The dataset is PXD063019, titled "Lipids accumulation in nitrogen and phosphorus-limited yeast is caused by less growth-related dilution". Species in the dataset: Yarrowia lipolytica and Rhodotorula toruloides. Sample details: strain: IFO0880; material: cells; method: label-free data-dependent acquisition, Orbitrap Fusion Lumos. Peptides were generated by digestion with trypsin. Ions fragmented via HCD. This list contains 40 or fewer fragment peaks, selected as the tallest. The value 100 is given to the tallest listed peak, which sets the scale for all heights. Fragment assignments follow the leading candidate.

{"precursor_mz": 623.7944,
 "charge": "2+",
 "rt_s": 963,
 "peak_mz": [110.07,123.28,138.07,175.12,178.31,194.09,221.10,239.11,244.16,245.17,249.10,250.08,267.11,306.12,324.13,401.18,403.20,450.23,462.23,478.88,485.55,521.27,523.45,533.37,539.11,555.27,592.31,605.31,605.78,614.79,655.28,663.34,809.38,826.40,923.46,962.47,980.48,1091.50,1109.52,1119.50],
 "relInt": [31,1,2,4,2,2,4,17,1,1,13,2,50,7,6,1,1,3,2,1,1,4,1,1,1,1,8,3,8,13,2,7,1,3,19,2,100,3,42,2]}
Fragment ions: 175.12 y1, 450.23 y4, 521.27 y5, 592.31 y6, 663.34 y7, 826.40 y8, 923.46 y9, 462.23 y9²⁺, 980.48 y10, 1109.52 y11, 555.27 y11²⁺, 267.11 b2, 324.13 b3, 655.28 b6, 809.38 y8-NH3, 962.47 y10-H2O, 1091.50 y11-H2O, 249.10 b2-H2O, 306.12 b3-H2O, 239.11 a2, 614.79 precursor-H2O²⁺, 403.20 int PYAA, 110.07 imm H
Possible peptides:
1. HEGPYAAASTSR, 0.99
Molecular formula: C52H79N17O19
Bond coverage: 9 of 11
Measured neutral mass: 1245.574 Da
Order taken from the database: S9-S11